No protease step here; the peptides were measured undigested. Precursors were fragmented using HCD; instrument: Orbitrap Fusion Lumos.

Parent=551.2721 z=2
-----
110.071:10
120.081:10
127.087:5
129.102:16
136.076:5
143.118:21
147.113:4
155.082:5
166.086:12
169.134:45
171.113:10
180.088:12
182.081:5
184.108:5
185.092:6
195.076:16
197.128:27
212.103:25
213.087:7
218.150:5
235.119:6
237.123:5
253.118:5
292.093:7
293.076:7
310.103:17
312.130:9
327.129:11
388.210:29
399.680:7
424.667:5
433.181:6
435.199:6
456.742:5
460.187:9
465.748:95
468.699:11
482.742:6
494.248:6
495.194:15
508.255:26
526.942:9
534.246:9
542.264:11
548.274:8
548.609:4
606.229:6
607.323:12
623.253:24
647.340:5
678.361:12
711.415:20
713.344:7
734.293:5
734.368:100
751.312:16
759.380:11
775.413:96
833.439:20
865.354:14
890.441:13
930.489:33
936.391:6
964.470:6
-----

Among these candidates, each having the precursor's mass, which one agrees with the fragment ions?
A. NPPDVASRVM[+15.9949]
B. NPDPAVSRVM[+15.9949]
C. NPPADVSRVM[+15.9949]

Pick B, NPDPAVSRVM[+15.9949]. b and y ions matched: 5 for A, 9 for B and 5 for C.

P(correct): 0.99
Ions assigned:
508.255 y4
607.323 y5
678.361 y6
775.413 y7
388.210 y7^2+
890.441 y8
494.248 y9^2+
212.103 b2
327.129 b3
711.415 y7-CH4SO
195.076 b2-NH3
310.103 b3-NH3
184.108 a2
542.264 prec-H2O^2+